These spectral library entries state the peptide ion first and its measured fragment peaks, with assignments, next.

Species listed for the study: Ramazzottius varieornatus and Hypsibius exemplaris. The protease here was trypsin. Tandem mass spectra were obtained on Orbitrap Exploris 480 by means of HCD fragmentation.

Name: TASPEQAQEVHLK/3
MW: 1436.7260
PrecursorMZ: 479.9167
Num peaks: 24
157.097 22
173.092 100 b2
188.367 22
199.181 83
227.102 21 internal PE
251.154 22
355.162 24 internal PEQ
397.256 39 y3
589.813 63 y10++
604.310 37
625.369 37 y5
708.844 20
733.349 97
736.401 24 y6-NH3
753.426 29 y6
824.457 55 y7
846.433 31
861.168 20
935.499 24 y8-NH3
952.527 39 y8
953.512 29
1063.560 26 y9-H2O
1081.561 35 y9
1283.301 21
Match probability: 99%